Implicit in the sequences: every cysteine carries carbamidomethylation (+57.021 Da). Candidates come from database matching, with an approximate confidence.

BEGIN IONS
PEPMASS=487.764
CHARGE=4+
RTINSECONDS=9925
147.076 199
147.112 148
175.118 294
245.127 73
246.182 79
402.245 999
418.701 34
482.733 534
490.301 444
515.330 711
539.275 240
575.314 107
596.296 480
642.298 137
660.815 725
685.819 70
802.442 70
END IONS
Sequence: RANELHDQLNELLGVAR
Reliability: 99%
Modified residues: none; Formula: C82H138N28O27; Theoretical neutral mass: 1947.0286 Da; Explained intensity: 75%; Backbone bonds with an ion: 8 of 16; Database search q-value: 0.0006; Neutral mass: 1947.027 Da
Peak annotations: 175.118: y1; 402.245: y4; 418.701: b7²⁺; 482.733: b8²⁺; 515.330: y5; 539.275: b9²⁺; 596.296: b10²⁺; 660.815: b11²⁺

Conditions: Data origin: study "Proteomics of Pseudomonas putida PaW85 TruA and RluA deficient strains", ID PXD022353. The origin of the sample is Pseudomonas putida KT2440. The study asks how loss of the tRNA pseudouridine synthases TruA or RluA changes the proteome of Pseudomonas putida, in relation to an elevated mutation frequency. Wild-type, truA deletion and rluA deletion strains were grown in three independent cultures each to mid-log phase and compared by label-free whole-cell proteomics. Sample conditions: strain: PaW85 (KT2440 isogenic); material: whole cells; genotype: rluA deletion; medium: M9 glucose + casamino acids; time: mid-log phase. Proteins were digested with trypsin. Analysis was carried out on LTQ Orbitrap XL.